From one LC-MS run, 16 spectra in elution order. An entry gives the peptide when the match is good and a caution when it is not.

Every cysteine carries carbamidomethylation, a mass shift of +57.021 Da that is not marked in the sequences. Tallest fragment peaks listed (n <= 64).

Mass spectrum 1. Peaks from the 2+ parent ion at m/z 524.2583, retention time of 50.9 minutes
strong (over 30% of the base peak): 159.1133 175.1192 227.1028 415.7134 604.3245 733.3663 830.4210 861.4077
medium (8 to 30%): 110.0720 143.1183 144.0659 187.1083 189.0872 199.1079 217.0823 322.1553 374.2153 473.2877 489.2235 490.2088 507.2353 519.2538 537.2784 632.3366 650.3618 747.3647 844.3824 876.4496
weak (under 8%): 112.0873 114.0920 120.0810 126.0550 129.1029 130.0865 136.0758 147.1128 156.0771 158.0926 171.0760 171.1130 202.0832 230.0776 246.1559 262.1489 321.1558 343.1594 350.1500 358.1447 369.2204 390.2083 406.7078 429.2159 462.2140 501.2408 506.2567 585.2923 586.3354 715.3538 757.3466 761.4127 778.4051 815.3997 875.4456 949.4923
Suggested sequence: SVNDLT[Formyl]SQR, 80% / SVNDLTS[Formyl]QR, 5%
The peaks do not settle the modification site.
From protein: Myosin-7 (MYH7, P12883); Location: 1269-1277; Protein's organism: Homo sapiens
Fragment matches for the first candidate:
112.0873  immonium R-17
158.0926  y1-17
159.1133  a2
175.1192  y1
187.1083  b2
343.1594  internal NDL
390.2083  y3
501.2408  y4-18
519.2538  y4
632.3366  y5
747.3647  y6
844.3824  y7-17
861.4077  y7

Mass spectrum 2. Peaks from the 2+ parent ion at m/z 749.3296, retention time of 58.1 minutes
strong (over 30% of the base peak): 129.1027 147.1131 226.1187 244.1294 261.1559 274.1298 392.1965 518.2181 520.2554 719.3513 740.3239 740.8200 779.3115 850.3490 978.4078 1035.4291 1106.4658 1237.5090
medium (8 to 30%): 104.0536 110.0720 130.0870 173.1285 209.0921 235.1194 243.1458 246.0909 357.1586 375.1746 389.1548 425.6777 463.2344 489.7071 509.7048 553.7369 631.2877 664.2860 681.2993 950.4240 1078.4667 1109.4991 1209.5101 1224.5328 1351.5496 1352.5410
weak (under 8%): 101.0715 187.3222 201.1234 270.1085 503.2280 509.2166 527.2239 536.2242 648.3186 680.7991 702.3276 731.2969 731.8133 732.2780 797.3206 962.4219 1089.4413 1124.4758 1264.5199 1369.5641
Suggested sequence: HPGD[Dehydrated]FGADAQGAMNK, 85%
Formula: C63H92N20O21S; Calculated monoisotopic mass: 1496.6467 Da; Share of listed intensity explained: 86%; From protein: Myoglobin (MB, P02144); Location: 120-134; Protein's organism: Homo sapiens; Order not fixed by the main ion series: G3-D4, G6-A7
Fragment matches:
101.0715  immonium Q
104.0536  immonium M
110.0720  immonium H
129.1027  y1-18
130.0870  y1-17
147.1131  y1
235.1194  b2
243.1458  y2-18
244.1294  y2-17
246.0909  internal MN
261.1559  y2
274.1298  b3-18
375.1746  y3-17
389.1548  b4
392.1965  y3
425.6777  b9^2
463.2344  y4
489.7071  b10^2
503.2280  y5-17
509.2166  b11-18^2
509.7048  b11-17^2
518.2181  b11^2
520.2554  y5
527.2239  internal PGD[Dehydrated]FGA
536.2242  b5
553.7369  b12^2
631.2877  y6-17
648.3186  y6
664.2860  b7
680.7991  y14^2
702.3276  y7-17
719.3513  y7
740.3239  precursor-18^2
740.8200  precursor-17^2
779.3115  b8
850.3490  b9
978.4078  b10
1035.4291  b11
1078.4667  a12
1089.4413  b12-17
1106.4658  b12
1109.4991  y11
1209.5101  a13
1237.5090  b13
1351.5496  b14

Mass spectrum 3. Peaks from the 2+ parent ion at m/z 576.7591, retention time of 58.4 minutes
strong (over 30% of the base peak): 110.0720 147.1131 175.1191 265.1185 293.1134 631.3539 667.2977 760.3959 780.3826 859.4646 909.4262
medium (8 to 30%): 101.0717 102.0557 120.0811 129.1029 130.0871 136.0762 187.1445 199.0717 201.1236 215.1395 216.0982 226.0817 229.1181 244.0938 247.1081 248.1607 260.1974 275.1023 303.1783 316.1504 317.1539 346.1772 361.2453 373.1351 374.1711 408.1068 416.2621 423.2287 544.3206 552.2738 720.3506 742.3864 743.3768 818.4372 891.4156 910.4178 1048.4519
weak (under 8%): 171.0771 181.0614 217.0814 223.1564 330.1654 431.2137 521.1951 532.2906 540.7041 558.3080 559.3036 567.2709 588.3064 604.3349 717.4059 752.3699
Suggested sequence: NEEIDEM[Dioxidation]IK, 90%
Formula: C46H77N11O21S; Calculated monoisotopic mass: 1151.5016 Da; Share of listed intensity explained: 29%; From protein: Myosin regulatory light chain 2, ventricular/cardiac muscle isoform (MYL2, P10916); Location: 63-71; Protein's organism: Homo sapiens; Order not fixed by the main ion series: N1-E2
Fragment matches:
102.0557  immonium E
129.1029  y1-18
130.0871  y1-17
147.1131  y1
216.0982  a2
226.0817  b2-18
244.0938  b2
260.1974  y2
373.1351  b3
408.1068  internal DEM[Dioxidation]
423.2287  y3
521.1951  internal IDEM[Dioxidation]
552.2738  y4
667.2977  y5
780.3826  y6
891.4156  y7-18
909.4262  y7

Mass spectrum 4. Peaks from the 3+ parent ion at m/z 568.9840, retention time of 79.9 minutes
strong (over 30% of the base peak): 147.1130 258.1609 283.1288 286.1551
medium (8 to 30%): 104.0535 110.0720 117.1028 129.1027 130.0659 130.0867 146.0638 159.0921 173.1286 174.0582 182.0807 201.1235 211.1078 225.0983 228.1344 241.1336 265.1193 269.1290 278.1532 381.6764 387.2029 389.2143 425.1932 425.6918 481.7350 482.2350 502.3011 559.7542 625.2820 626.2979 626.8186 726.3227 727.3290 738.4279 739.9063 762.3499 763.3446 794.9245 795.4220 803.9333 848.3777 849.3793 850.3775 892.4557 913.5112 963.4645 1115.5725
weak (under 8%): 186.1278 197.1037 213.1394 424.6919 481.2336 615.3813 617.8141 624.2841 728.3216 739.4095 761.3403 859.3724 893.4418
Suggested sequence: VQLLHSQNT[Dehydrated]SLINQK, 15% / VQLLHS[Dehydrated]QNTSLINQK, 10% / VQLLHSQNTS[Dehydrated]LINQK, 10%
The peaks do not settle the modification site.
Fragment matches for the first candidate:
110.0720  immonium H
129.1027  y1-18
130.0867  y1-17
147.1130  y1
211.1078  b2-17
228.1344  b2
389.2143  y3
502.3011  y4
615.3813  y5
617.8141  y11-17^2
739.4095  y13^2
739.9063  y13^2+i
794.9245  y14-17^2
795.4220  y14-17^2+i

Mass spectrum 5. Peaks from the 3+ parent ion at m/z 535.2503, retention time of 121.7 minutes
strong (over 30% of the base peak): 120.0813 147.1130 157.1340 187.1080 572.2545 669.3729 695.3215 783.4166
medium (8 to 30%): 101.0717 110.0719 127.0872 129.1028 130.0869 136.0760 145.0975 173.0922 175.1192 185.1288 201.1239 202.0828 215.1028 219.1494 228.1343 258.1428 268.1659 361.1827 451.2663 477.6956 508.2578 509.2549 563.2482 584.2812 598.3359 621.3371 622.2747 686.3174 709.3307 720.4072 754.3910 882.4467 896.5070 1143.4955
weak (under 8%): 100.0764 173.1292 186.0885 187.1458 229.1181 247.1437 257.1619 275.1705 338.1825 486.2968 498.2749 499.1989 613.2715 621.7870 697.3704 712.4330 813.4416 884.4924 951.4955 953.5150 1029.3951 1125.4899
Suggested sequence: DVFVPDDKQEFVK with a calcium ion in place of two protons (+37.947 Da) (unlocalised), 40%
Fragment matches:
101.0717  immonium Q
120.0813  immonium F
129.1028  y1-18
130.0869  y1-17
147.1130  y1
187.1080  a2
215.1028  b2
477.6956  b8^2
563.2482  y9-18^2
572.2545  y9^2
613.2715  y10-17^2
621.7870  y10^2
686.3174  y11-18^2
695.3215  y11^2
1125.4899  y9-18
1143.4955  y9

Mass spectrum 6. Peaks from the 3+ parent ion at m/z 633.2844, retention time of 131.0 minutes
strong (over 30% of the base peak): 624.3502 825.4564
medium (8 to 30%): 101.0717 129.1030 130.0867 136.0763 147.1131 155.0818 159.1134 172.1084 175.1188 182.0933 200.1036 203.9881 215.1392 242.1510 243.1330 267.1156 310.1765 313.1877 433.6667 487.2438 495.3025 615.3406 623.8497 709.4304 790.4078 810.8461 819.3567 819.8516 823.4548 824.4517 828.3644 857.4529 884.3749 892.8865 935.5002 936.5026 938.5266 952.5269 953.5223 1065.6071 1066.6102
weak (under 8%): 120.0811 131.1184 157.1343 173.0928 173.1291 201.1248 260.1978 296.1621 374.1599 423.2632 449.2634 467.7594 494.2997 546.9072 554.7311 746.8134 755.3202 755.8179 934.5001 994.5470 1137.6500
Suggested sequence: LEQQVDDLEGSLEQEK, carrying a calcium ion in place of two protons (+37.947 Da) at an undetermined site, 40%
Fragment matches:
101.0717  immonium Q
129.1030  y1-18
130.0867  y1-17
147.1131  y1
215.1392  a2
243.1330  b2
755.3202  y13-18^2
755.8179  y13-17^2
790.4078  y7
819.3567  y14-18^2
819.8516  y14-17^2
828.3644  y14^2
884.3749  y15-17^2
892.8865  y15^2

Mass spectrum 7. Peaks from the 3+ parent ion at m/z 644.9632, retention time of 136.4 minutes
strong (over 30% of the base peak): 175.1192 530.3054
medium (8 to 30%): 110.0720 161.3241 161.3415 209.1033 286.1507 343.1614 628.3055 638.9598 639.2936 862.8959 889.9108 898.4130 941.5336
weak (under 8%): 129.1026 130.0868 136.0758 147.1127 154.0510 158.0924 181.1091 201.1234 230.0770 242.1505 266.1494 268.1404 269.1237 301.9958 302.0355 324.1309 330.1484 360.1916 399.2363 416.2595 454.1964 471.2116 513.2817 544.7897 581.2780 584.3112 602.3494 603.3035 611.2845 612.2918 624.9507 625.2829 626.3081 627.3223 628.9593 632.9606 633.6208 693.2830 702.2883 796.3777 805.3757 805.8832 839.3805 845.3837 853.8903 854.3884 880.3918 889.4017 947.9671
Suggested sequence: HADSVAELGEQIDNLQR plus a calcium ion in place of two protons (+37.947 Da), site not determined, 90%
Fragment matches:
110.0720  immonium H
158.0924  y1-17
175.1192  y1
181.1091  a2
209.1033  b2
242.1505  internal QI
286.1507  y2-17
324.1309  b3
399.2363  y3-17
416.2595  y3
454.1964  y7-17^2
513.2817  y4-17
530.3054  y4
581.2780  b6
612.2918  y10^2
638.9598  precursor-18^3
639.2936  precursor-17^3
693.2830  b13-18^2
702.2883  b13^2
796.3777  y6
805.3757  y14^2
805.8832  y14^2+i
853.8903  y15-18^2
854.3884  y15-17^2
862.8959  y15^2
889.4017  y16-18^2
889.9108  y16-17^2
898.4130  y16^2

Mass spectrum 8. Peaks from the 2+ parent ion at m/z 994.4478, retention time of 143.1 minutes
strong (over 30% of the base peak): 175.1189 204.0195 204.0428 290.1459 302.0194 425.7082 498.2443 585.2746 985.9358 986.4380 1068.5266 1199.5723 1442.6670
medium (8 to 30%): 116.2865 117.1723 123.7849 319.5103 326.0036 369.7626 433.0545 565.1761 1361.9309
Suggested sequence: MEGDLNEMEIQLSHAN[Deamidated]R, 90%
Formula: C80H130N24O31S2; Calculated monoisotopic mass: 1986.8775 Da; Share of listed intensity explained: 41%; Order not fixed by the main ion series: M1-L5, N6-E7, M8-L12, H14-A15
Fragment matches:
175.1189  y1
290.1459  y2
498.2443  y4
585.2746  y5
985.9358  precursor-17^2
986.4380  precursor-17^2+i
1199.5723  y10
1442.6670  y12

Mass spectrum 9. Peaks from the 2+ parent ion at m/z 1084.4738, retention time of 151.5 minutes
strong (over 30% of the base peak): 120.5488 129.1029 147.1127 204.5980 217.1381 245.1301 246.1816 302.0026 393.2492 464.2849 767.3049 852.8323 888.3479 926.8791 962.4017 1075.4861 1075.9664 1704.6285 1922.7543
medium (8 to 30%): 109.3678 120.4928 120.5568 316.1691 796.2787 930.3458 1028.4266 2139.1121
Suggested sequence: LMAGQEDSNGCINYEAFVK, carrying a sodium ion in place of a proton (+21.982 Da) at an undetermined site, 40%
Fragment matches:
129.1029  y1-18
147.1127  y1
217.1381  a2
245.1301  b2
246.1816  y2
316.1691  b3
393.2492  y3
464.2849  y4
767.3049  b7
926.8791  y16^2
962.4017  y17^2
1075.4861  precursor-18^2
1075.9664  precursor-17^2
1704.6285  b15
1922.7543  b17

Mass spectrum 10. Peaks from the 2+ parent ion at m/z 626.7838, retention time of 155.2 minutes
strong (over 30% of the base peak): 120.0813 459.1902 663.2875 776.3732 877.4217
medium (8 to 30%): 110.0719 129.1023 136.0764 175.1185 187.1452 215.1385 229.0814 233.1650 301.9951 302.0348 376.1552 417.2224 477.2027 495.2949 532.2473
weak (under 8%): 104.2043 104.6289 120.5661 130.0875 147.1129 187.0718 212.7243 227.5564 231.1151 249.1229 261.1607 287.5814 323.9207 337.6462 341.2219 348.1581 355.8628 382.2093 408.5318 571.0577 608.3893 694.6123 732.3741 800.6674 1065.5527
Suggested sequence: [Formyl]-EAFTIMDQNR, 60% / [Formyl]-EAFTLMDQNR, 30%
The I/L forms fit the peaks equally well.
Fragment matches for the first candidate:
120.0813  immonium F
175.1185  y1
187.1452  internal TI-28
215.1385  internal TI
229.0814  b2
231.1151  internal FT-18
249.1229  internal FT
348.1581  a3
376.1552  b3
417.2224  y3
459.1902  b4-18
477.2027  b4
532.2473  y4
663.2875  y5
776.3732  y6
877.4217  y7

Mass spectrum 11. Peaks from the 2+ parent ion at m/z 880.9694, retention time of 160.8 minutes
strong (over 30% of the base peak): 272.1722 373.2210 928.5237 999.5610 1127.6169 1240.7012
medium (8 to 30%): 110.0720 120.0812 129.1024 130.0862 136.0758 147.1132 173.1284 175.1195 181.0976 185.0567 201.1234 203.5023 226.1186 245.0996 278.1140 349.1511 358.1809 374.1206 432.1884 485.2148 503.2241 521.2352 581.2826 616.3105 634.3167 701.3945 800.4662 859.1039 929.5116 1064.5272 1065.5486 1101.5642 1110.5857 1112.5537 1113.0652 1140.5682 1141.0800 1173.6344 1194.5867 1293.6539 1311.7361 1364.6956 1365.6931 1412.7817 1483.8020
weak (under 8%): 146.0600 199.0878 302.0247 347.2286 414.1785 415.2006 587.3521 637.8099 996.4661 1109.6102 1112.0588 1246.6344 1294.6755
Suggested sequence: SW[Trp->Kynurenin]ATAIQAQVNTLTPR, 90%
Formula: C76H125N23O25; Calculated monoisotopic mass: 1759.9217 Da; Share of listed intensity explained: 56%; From protein: Alpha-1-syntrophin (SNTA1, Q13424); Location: 259-274; Protein's organism: Homo sapiens; Order not fixed by the main ion series: S1-W2, T12-L13
Fragment matches:
175.1195  y1
272.1722  y2
278.1140  b2
349.1511  b3
373.2210  y3
432.1884  b4-18
503.2241  b5-18
521.2352  b5
587.3521  y5
616.3105  b6-18
634.3167  b6
701.3945  y6
800.4662  y7
928.5237  y8
999.5610  y9
1109.6102  y10-18
1110.5857  y10-17
1127.6169  y10
1240.7012  y11
1311.7361  y12
1412.7817  y13

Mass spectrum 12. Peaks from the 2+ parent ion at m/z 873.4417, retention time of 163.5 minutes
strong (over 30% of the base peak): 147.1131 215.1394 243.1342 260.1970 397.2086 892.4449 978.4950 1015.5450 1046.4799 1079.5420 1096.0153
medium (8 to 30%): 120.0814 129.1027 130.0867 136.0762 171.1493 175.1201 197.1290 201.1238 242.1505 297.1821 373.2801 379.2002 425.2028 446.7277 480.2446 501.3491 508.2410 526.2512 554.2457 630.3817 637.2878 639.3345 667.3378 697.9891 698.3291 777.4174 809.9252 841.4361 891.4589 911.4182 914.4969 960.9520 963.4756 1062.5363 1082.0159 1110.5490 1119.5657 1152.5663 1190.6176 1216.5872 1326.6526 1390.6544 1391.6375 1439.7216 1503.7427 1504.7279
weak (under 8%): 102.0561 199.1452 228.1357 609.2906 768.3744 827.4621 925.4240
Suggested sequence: LELD[Dehydrated]DVTSNM[Oxidation]EQIIK, 45% / LELDD[Dehydrated]VTSNM[Oxidation]EQIIK, 45%
The peaks do not settle the modification site.
Fragment matches for the first candidate:
102.0561  immonium E
129.1027  y1-18
130.0867  y1-17
147.1131  y1
201.1238  internal VT
215.1394  a2
242.1505  internal QI
243.1342  b2
260.1970  y2
373.2801  y3
425.2028  internal LD[Dehydrated]DV
630.3817  y5
639.3345  a6
667.3378  b6
768.3744  b7
777.4174  y6
827.4621  y7-64
841.4361  precursor-64^2
891.4589  y7
914.4969  y8-64
978.4950  y8
1015.5450  y9-64
1079.5420  y9
1326.6526  y12-64
1390.6544  y12
1503.7427  y13

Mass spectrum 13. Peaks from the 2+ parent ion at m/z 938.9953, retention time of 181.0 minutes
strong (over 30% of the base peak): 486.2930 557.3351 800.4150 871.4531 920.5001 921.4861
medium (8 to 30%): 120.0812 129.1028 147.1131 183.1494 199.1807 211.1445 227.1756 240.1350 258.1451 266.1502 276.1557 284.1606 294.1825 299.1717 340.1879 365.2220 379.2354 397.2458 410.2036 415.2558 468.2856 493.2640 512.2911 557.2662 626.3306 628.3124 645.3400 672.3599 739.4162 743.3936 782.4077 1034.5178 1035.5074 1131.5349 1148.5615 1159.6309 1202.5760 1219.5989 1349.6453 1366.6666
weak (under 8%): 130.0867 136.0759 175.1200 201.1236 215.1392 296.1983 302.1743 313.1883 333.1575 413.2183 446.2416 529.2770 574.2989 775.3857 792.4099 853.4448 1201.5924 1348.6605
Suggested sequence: unidentified

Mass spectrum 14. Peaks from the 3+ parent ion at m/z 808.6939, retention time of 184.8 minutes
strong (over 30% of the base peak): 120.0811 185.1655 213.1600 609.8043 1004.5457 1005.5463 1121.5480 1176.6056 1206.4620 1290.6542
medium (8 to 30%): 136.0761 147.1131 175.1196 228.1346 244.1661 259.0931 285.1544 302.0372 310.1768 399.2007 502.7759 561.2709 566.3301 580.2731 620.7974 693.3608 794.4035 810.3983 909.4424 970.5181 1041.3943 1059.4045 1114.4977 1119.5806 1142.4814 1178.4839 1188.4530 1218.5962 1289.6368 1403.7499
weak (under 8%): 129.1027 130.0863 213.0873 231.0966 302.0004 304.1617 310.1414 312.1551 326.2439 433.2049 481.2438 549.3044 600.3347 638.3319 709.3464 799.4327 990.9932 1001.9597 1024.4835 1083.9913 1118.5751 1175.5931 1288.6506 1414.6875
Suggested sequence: EEVDQM[Oxidation]FAAFPPDVTGNLDYK with a sodium ion in place of a proton (+21.982 Da) (unlocalised), 40%
Fragment matches:
120.0811  immonium F
129.1027  y1-18
130.0863  y1-17
136.0761  immonium Y
147.1131  y1
231.0966  a2
259.0931  b2
285.1544  internal GNL
310.1414  internal PPD
310.1768  y2
312.1551  internal PDV
561.2709  y10^2
609.8043  y11^2
709.3464  y6
810.3983  y7
1024.4835  y9
1041.3943  b9-18
1059.4045  b9
1121.5480  y10
1142.4814  b10-64
1178.4839  a10
1188.4530  b10-18
1206.4620  b10
1218.5962  y11

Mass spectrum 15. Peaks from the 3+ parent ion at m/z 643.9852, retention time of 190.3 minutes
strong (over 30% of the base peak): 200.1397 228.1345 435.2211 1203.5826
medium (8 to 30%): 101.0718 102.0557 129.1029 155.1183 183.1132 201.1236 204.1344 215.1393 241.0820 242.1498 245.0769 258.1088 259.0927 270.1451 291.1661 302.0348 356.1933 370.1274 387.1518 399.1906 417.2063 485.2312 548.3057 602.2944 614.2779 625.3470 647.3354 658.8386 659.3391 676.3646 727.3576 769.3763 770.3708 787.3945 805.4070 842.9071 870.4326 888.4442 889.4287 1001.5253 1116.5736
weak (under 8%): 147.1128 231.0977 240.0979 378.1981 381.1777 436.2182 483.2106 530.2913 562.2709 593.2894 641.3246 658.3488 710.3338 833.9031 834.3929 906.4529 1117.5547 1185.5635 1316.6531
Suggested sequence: NLQEEISDLT[Dehydrated]EQLGSSGK, 55% / NLQEEISDLTE[Dehydrated]QLGSSGK, 25%
The peaks do not settle the modification site.
Fragment matches for the first candidate:
101.0718  immonium Q
102.0557  immonium E
129.1029  y1-18
147.1128  y1
183.1132  internal IS-18
200.1397  a2
201.1236  internal IS
204.1344  y2
228.1345  b2
231.0977  internal EE-28
240.0979  internal QE-18
241.0820  internal EE-18
242.1498  internal LQ
258.1088  internal QE
259.0927  internal EE
291.1661  y3
356.1933  b3
378.1981  y4
387.1518  internal QEE
399.1906  internal SDLT[Dehydrated]
417.2063  y5-18
435.2211  y5
436.2182  y9-17^2
485.2312  b4
530.2913  y6-18
548.3057  y6
593.2894  y12-18^2
602.2944  y12^2
614.2779  b5
658.3488  y7-18
658.8386  y13^2
659.3391  y7-17
676.3646  y7
710.3338  b6-17
727.3576  b6
787.3945  y8-18
805.4070  y8
842.9071  y16-18^2
870.4326  y9-18
888.4442  y9
1001.5253  y10
1185.5635  y12-18
1203.5826  y12
1316.6531  y13

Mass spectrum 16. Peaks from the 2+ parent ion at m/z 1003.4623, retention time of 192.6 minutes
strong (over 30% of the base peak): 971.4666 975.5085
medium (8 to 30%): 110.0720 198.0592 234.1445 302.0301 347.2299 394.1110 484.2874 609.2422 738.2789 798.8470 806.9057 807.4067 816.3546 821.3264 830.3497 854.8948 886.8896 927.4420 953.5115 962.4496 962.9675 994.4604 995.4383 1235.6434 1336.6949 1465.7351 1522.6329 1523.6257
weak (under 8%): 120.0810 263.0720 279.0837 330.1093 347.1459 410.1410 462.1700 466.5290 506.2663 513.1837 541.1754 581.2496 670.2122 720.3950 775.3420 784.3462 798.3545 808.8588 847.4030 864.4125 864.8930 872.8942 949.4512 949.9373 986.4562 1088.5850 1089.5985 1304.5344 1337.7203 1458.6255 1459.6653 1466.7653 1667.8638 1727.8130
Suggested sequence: not identified

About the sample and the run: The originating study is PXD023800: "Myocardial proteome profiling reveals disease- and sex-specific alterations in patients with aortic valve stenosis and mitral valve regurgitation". Sample: Homo sapiens. SDS lysis, bead homogenisation, SP3 clean-up, trypsin/LysC digestion, StageTips; pooled peptide reference; nanoLC C18 200-min gradient; Q Exactive HF-X Top20 DDA (reference) or Orbitrap Fusion (individual samples); label-free. The sample: run type: pooled QC; method: Q Exactive HF-X, label-free data-dependent acquisition, unfractionated. For digestion, trypsin was used. How were the ions fragmented? By HCD.